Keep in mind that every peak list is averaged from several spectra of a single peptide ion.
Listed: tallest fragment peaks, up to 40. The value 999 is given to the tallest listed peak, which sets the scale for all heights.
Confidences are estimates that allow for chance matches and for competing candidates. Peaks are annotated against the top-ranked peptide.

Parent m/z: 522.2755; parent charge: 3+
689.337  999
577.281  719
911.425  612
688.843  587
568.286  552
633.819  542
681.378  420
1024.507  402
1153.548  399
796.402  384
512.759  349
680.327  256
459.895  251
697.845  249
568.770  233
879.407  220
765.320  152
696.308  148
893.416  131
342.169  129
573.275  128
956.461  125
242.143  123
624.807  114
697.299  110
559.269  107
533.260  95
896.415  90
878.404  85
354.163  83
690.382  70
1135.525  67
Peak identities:
y4	568.286
y5	681.378
y6	796.402
y7	911.425
y8	1024.507
y8^2	512.759
y9	1153.548
y9^2	577.281
y10^2	633.819
y11^2	697.845
y7-H2O	893.416
y9-H2O	1135.525
y9-NH3^2	568.770
y10-H2O^2	624.807
y11-H2O^2	688.843
y11-NH3^2	689.337
int QI	242.143
Suggested sequence: AVQIELDDLFHHK - confident, 99%
PTMs: none
Molecular formula: C71H109N19O21
Matched intensity: 77%
Bonds covered: 8 of 12
Stretches of unproven order: A1-V2, F10-K13

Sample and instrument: Sample from Zea mays. Fragmentation by CID.